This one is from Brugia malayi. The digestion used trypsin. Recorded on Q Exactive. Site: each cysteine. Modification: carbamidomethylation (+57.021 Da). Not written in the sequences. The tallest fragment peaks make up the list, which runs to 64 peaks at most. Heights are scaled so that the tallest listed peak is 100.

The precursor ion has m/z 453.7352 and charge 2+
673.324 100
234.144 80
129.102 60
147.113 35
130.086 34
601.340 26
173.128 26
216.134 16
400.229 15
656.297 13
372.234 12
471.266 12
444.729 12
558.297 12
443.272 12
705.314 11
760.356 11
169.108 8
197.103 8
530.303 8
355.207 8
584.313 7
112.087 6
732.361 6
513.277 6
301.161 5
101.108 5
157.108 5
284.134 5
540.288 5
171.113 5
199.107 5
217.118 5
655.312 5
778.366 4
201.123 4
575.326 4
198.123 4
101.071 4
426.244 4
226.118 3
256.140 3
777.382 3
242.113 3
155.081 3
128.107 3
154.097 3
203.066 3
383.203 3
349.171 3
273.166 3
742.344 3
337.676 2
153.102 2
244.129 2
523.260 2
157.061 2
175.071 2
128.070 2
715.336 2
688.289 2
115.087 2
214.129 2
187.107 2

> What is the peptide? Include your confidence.
RGSVASDSK (0.99)

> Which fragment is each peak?
b(7) (673.324), y(2) (234.144), y(1)-H2O (129.102), y(1) (147.113), y(1)-NH3 (130.086), y(2)-H2O (216.134), b(4) (400.229), b(7)-NH3 (656.297), a(4) (372.234), b(5) (471.266), prec-H2O²⁺ (444.729), b(6) (558.297), a(5) (443.272), b(8) (760.356), b(2)-NH3 (197.103), a(6) (530.303), imm R-NH3 (112.087), a(8) (732.361), b(3) (301.161), imm K (101.108), b(3)-NH3 (284.134), b(6)-H2O (540.288), internal VA (171.113), y(2)-NH3 (217.118), b(7)-H2O (655.312), internal GSV-H2O (226.118), internal SD (203.066), b(4)-NH3 (383.203), y(3) (349.171), a(3) (273.166), b(8)-H2O (742.344), internal GSV (244.129), internal SD-CO (175.071), b(2) (214.129), internal SV (187.107)

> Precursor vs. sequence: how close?
The calculated value is m/z 453.7356, and the resulting error is -0.9 ppm.

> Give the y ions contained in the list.
y1, y2 and y3.